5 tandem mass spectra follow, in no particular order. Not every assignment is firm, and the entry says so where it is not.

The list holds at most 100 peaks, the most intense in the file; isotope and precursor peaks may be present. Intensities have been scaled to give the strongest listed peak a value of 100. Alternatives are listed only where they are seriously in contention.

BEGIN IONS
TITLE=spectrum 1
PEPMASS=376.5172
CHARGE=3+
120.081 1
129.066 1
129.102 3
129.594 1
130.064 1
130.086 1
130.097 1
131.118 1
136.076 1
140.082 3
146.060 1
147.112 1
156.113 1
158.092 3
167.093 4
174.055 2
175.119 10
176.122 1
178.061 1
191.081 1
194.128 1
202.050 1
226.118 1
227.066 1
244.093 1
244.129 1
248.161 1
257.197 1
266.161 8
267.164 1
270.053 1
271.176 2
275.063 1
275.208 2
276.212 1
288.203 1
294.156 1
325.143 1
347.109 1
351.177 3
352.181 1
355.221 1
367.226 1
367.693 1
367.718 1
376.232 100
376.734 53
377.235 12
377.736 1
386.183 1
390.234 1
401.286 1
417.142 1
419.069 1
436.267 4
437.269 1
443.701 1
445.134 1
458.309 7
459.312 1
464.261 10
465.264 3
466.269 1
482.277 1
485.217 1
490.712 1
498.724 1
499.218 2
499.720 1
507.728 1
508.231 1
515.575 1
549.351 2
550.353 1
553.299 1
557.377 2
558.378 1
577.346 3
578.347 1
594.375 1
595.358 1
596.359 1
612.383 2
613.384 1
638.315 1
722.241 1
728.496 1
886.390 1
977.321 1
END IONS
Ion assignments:
129.102 y1-H2O
129.594 y2-NH3++
130.086 y1-NH3
136.076 immonium Y
147.112 y1
257.197 y2-H2O
275.208 y2
276.212 y2 isotope
386.183 y5++
390.234 y3
443.701 y6++
498.724 y7-H2O++
499.218 y7-NH3++
499.720 y7-NH3++ isotope
507.728 y7++
508.231 y7++ isotope
553.299 y4
886.390 y6
Candidate peptides:
* IQDW(diox)YDKK | 0.40

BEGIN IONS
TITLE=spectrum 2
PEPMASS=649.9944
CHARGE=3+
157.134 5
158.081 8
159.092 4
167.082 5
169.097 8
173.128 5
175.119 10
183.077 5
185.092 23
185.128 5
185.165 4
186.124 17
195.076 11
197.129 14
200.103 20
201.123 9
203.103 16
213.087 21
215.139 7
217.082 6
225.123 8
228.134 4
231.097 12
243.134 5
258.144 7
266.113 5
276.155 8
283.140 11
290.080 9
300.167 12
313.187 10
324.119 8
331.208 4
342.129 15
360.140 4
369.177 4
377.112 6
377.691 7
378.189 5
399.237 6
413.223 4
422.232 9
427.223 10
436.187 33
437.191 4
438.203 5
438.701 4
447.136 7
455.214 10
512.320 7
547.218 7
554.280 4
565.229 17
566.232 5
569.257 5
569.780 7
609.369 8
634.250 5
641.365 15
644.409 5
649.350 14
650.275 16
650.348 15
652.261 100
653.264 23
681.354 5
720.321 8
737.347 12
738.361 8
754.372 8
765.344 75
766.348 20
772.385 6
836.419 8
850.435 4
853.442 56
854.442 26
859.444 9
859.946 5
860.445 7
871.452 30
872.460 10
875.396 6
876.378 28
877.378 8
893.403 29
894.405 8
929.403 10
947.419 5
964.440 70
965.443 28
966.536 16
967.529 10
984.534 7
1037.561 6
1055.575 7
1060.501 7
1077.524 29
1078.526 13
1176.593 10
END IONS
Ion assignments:
157.134 internal-IA-CO
173.128 internal-LS-CO
185.128 internal-IA
200.103 internal-AQ
201.123 internal-LS
203.103 a2
213.087 b2-H2O
215.139 internal-EL-CO
217.082 internal-SE
225.123 internal-EL-H2O
228.134 internal-LN
231.097 b2
243.134 internal-EL
258.144 y2-H2O
276.155 y2
290.080 internal-EC(cam)
300.167 internal-NK(cam)
313.187 internal-IAQ
342.129 b3-H2O
360.140 b3
377.112 internal-SEC(cam)
377.691 b6-H2O++
378.189 b6-H2O++ isotope
399.237 internal-NK(cam)V
427.223 b7-H2O++
436.187 y3
437.191 y3 isotope
438.203 y7-H2O++
438.701 y7-H2O++ isotope
455.214 b4-H2O
512.320 internal-LNK(cam)V
547.218 y4-H2O
565.229 y4
566.232 y4 isotope
569.257 b5-H2O
634.250 y5-H2O
652.261 y5
653.264 y5 isotope
681.354 y11++
754.372 b6-H2O
765.344 y6
766.348 y6 isotope
772.385 b6
850.435 y14-H2O++
853.442 b7-H2O
854.442 b7-H2O isotope
859.444 y14++
859.946 y14++ isotope
860.445 y14++ 2nd isotope
871.452 b7
872.460 b7 isotope
875.396 y7-H2O
876.378 y7-NH3
877.378 y7-NH3 isotope
893.403 y7
894.405 y7 isotope
947.419 y8-NH3
964.440 y8
965.443 y8 isotope
984.534 b8
1037.561 b9-H2O
1055.575 b9
1060.501 y9-NH3
1077.524 y9
1078.526 y9 isotope
1176.593 y10
Candidate peptides:
* ETELNK(cam)VIAQLSEC(cam)EK | 0.90
Monoisotopic mass: 1946.9619 Da; Mass error: -0.3 ppm; Matched intensity: 75%; Order not fixed by the main ion series: E1-T2, L4-N5, E15-K16

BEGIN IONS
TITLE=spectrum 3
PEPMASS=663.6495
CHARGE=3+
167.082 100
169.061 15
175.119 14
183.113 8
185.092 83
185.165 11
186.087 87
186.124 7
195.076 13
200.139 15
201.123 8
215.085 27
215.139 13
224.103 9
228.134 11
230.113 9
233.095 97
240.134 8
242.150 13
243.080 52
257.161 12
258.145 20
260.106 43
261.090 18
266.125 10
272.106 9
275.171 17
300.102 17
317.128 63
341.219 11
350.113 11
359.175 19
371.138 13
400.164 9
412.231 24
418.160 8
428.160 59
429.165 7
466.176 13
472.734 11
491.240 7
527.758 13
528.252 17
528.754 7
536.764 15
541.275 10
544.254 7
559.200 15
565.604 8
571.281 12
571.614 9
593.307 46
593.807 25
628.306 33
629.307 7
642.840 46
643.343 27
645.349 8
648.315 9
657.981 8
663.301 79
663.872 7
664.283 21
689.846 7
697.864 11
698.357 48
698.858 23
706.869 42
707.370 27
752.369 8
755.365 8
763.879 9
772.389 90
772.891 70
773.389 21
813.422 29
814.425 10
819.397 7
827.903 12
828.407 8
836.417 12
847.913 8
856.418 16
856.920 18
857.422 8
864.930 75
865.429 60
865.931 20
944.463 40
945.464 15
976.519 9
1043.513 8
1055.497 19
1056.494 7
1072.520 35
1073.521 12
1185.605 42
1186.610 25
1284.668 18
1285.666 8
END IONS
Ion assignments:
186.087 internal-GQ
200.139 internal-QV-CO
228.134 internal-QV
233.095 a2
242.150 internal-LQ
243.080 b2-H2O
257.161 y2-H2O
258.145 y2-NH3
260.106 internal-QM
261.090 b2
266.125 internal-HQ
275.171 y2
300.102 b3-H2O
317.128 internal-MGQ
341.219 internal-QVL
359.175 internal-MQV
412.231 y3
428.160 b4-H2O
429.165 b4-H2O isotope
472.734 y7++
527.758 y8-H2O++
528.252 y8-NH3++
528.754 y8-NH3++ isotope
536.764 y8++
541.275 y4
559.200 b5-H2O
593.307 y9++
593.807 y9++ isotope
628.306 y5
629.307 y5 isotope
642.840 y10++
643.343 y10++ isotope
657.981 precursor-NH3+++
697.864 y11-H2O++
698.357 y11-NH3++
698.858 y11-NH3++ isotope
706.869 y11++
707.370 y11++ isotope
763.879 y12-NH3++
772.389 y12++
772.891 y12++ isotope
773.389 y12++ 2nd isotope
813.422 y6
814.425 y6 isotope
827.903 y13-NH3++
828.407 y13-NH3++ isotope
836.417 y13++
856.418 y14-NH3++
856.920 y14-NH3++ isotope
857.422 y14-NH3++ 2nd isotope
864.930 y14++
865.429 y14++ isotope
865.931 y14++ 2nd isotope
944.463 y7
945.464 y7 isotope
1055.497 y8-NH3
1056.494 y8-NH3 isotope
1072.520 y8
1073.521 y8 isotope
1185.605 y9
1186.610 y9 isotope
1284.668 y10
1285.666 y10 isotope
Candidate peptides:
* EMGQMQVLQMK(cam)SEHQK | 0.90
Monoisotopic mass: 1987.9278 Da; Mass error: -0.6 ppm; Matched intensity: 74%; Order not fixed by the main ion series: E1-M2, Q15-K16

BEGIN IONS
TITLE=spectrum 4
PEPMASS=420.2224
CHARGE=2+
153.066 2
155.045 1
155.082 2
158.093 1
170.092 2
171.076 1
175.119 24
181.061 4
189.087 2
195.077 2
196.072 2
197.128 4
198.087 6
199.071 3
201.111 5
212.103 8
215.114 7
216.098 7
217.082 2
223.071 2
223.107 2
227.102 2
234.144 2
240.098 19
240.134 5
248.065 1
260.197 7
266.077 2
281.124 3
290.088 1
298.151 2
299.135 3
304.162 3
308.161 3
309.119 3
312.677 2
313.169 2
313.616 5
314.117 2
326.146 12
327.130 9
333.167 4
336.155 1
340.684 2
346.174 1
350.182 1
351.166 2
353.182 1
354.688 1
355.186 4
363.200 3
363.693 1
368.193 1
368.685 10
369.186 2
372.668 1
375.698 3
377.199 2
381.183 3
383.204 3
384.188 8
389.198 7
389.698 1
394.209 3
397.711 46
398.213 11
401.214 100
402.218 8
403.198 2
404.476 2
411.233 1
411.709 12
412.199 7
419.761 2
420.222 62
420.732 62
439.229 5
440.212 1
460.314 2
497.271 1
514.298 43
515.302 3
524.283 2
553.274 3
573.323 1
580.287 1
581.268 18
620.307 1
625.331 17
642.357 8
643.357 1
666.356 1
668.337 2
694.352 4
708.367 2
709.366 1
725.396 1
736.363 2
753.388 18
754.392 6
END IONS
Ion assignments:
158.093 y1-NH3
170.092 a2
175.119 y1
181.061 b2-NH3
198.087 b2
212.103 internal-T(-h2o)Q
227.102 internal-PE
298.151 a3
304.162 y2
309.119 b3-NH3
312.677 y5-H2O++
313.169 y5-NH3++
326.146 b3
354.688 y6-NH3++
363.200 y6++
383.204 y3-H2O
384.188 y3-NH3
401.214 y3
402.218 y3 isotope
411.233 a4
411.709 precursor-NH3++
420.222 precursor++
439.229 b4
497.271 y4-NH3
514.298 y4
515.302 y4 isotope
625.331 y5-NH3
642.357 y5
643.357 y5 isotope
708.367 y6-NH3
709.366 y6-NH3 isotope
725.396 y6
Candidate peptides:
* NT(-h2o)QLPER | 0.90
Monoisotopic mass: 838.4297 Da; Mass error: +0.6 ppm; Matched intensity: 50%; Order not fixed by the main ion series: none

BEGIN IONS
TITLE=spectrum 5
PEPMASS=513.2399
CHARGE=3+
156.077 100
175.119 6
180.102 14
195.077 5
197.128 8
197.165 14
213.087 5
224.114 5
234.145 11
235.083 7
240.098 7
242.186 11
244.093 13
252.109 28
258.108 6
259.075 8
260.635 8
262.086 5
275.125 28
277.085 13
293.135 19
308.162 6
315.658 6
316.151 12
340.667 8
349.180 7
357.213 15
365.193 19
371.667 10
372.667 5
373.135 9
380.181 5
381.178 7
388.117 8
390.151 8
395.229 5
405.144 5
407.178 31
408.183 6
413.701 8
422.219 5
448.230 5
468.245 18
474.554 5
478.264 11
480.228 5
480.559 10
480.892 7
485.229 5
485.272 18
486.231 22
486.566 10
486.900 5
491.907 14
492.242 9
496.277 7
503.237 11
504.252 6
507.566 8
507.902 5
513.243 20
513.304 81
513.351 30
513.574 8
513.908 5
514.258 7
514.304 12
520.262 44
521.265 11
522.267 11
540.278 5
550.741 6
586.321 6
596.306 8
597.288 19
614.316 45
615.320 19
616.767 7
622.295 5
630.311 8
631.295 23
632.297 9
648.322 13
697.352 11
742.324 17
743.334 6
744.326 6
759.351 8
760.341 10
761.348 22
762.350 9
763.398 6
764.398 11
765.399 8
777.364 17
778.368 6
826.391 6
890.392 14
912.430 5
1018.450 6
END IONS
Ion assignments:
156.077 y1
224.114 internal-NH-CO
240.098 internal-QE-H2O
242.186 b2
244.093 internal-DQ
252.109 internal-NH
258.108 internal-QE
259.075 internal-EM(ox)-H2O
260.635 y4++
275.125 y2-H2O
277.085 internal-EM(ox)
293.135 y2
316.151 y5-NH3++
357.213 b3
365.193 internal-LNH
373.135 internal-DQE
380.181 y6-H2O++
381.178 b6++
390.151 y3-NH3
405.144 internal-QEM(ox)
407.178 y3
408.183 y3 isotope
468.245 b4-NH3
485.272 b4
491.907 precursor-CH4SO+++
492.242 precursor-CH4SO+++ isotope
503.237 y4-NH3
507.566 precursor-NH3+++
507.902 precursor-NH3+++ isotope
513.243 precursor+++
513.574 precursor+++ isotope
513.908 precursor+++ 2nd isotope
520.262 y4
521.265 y4 isotope
586.321 a5
596.306 b5-H2O
597.288 b5-NH3
614.316 b5
615.320 b5 isotope
631.295 y5-NH3
632.297 y5-NH3 isotope
648.322 y5
697.352 b6-CH4SO
744.326 b6-NH3
759.351 y6-H2O
760.341 y6-NH3
761.348 b6
762.350 b6 isotope
777.364 y6
778.368 y6 isotope
826.391 b7-CH4SO
890.392 b7
1018.450 b8
Candidate peptides:
* KLDQEM(ox)EQLNHH | 0.99
Monoisotopic mass: 1536.6991 Da; Mass error: -0.8 ppm; Matched intensity: 63%; Order not fixed by the main ion series: K1-L2

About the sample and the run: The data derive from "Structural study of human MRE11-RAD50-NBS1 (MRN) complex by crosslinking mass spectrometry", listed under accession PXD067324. The origin of the sample is Homo sapiens. MRN (Expi293F) with 80 bp dsDNA, ATP and ATM crosslinked with BS3, SDS-PAGE, in-gel trypsin digestion, C18 StageTips; EASY-nLC 1200 55 cm C18 column, Orbitrap Exploris 480 DDA top10, stepped HCD; xiSEARCH crosslink search. Enzyme used for proteolysis: trypsin. MS instrument: Orbitrap Exploris 480. Fragments with a clear isotope pattern were recalculated as singly charged ions.